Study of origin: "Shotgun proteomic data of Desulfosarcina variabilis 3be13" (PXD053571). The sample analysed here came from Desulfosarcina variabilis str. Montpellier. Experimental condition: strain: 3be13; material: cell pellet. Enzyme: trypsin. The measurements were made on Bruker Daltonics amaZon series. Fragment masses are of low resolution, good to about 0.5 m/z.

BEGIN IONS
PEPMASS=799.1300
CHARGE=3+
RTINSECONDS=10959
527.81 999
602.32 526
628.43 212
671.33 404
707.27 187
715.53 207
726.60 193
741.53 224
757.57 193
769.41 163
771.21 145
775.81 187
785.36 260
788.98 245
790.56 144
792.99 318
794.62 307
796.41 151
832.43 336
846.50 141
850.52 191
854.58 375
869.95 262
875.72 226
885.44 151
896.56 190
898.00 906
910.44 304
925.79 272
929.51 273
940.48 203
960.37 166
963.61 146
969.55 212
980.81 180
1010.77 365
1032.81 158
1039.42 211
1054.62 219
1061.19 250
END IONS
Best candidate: TGKDIILEVEQDPELIGGIVTR
Estimated probability: 0.90
Calculated monoisotopic mass: 2394.3006 Da; Intensity explained: 28%; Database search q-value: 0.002; Stretches of unproven order: T1-I6, E8-V9, E10-D12, P13-L15, G17-R22
Fragment annotation: 527.81 -> y10(2+); 602.32 -> y6; 628.43 -> b6; 671.33 -> b12(2+); 715.53 -> y7; 741.53 -> b7; 969.55 -> b9; 1054.62 -> y10